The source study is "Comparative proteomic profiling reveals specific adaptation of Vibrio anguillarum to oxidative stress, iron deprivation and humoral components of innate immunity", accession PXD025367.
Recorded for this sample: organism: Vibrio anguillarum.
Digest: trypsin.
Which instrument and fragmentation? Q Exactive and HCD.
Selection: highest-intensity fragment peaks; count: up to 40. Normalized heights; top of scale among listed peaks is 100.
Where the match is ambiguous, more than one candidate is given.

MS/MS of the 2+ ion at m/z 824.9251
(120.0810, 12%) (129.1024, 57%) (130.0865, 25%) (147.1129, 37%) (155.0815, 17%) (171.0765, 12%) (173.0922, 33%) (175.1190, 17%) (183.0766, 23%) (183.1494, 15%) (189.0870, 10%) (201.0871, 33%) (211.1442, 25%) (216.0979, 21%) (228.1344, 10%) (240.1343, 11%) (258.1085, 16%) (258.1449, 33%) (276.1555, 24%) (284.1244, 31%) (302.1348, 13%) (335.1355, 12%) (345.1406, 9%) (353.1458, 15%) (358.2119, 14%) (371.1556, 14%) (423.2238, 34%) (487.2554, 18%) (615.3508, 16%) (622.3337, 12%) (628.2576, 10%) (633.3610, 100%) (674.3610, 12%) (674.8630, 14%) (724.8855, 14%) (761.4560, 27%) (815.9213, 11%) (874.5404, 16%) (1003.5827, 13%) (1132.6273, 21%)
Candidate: EATSQEELKPLFEK (very strong)
PTMs: none
Elemental formula: C73H117N17O26
Explained intensity: 90%
Bonds covered: 10 of 13
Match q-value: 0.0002
Residues whose order the peaks leave open: E1-A2, S4-Q5, P10-L11
Marked peaks:
(120.0810, 12%)(imm(F)) (129.1024, 57%)(y1-H2O) (130.0865, 25%)(y1-NH3) (147.1129, 37%)(y1) (155.0815, 17%)(?) (171.0765, 12%)(TS-H2O internal) (173.0922, 33%)(a2) (175.1190, 17%)(?) (183.0766, 23%)(b2-H2O) (183.1494, 15%)(PL-CO internal) (189.0870, 10%)(TS internal) (201.0871, 33%)(b2) (211.1442, 25%)(PL internal) (216.0979, 21%)(SQ internal) (228.1344, 10%)(?) (240.1343, 11%)(?) (258.1085, 16%)(QE internal) (258.1449, 33%)(y2-H2O) (276.1555, 24%)(y2) (284.1244, 31%)(b3-H2O) (302.1348, 13%)(b3) (335.1355, 12%)(?) (345.1406, 9%)(SQE internal) (353.1458, 15%)(?) (358.2119, 14%)(PLF internal) (371.1556, 14%)(b4-H2O) (423.2238, 34%)(y3) (487.2554, 18%)(PLFE internal) (615.3508, 16%)(y5-H2O) (622.3337, 12%)(y10-NH3++) (628.2576, 10%)(b6-H2O) (633.3610, 100%)(y5) (674.3610, 12%)(y11++) (674.8630, 14%)(y11++ M+1) (724.8855, 14%)(y12++) (761.4560, 27%)(y6) (815.9213, 11%)(prec-H2O++) (874.5404, 16%)(y7) (1003.5827, 13%)(y8) (1132.6273, 21%)(y9)